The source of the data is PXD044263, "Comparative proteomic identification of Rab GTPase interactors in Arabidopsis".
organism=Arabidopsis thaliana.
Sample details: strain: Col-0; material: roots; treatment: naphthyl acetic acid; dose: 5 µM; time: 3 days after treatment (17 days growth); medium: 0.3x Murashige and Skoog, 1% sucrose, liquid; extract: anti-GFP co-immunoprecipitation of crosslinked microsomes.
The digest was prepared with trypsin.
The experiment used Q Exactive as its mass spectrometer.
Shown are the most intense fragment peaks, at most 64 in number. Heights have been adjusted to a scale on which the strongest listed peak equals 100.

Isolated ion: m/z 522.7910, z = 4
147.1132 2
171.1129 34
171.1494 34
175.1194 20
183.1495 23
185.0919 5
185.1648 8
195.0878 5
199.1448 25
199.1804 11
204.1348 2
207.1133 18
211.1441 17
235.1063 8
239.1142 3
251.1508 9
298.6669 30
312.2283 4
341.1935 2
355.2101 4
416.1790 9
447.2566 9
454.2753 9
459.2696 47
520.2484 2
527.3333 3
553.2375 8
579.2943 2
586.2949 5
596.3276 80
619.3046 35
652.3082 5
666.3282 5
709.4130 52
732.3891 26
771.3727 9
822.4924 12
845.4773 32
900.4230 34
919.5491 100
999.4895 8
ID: GLAYLHTGQEVPIIHGNIR (fairly confident)
Mods: none
Elemental formula: C94H150N28O26
Theoretical neutral mass: 2087.1276 Da
Share of listed intensity explained: 63%
Cleavages seen: 7 of 18
Residues the ladder does not order: G1-L2, A3-V11, G16-I18
Fragment annotation: 171.11: b2, 175.12: y1, 183.15: int PI-CO, 195.09: int HG, 207.11: int AY-CO, 211.14: int PI, 235.11: int AY, 239.11: int HT, 251.15: int LH, 298.67: y5++, 355.21: y6++, 416.18: int TGQE, 459.27: y4, 579.29: y5-NH3, 596.33: y5, 709.41: y6, 822.49: y7, 919.55: y8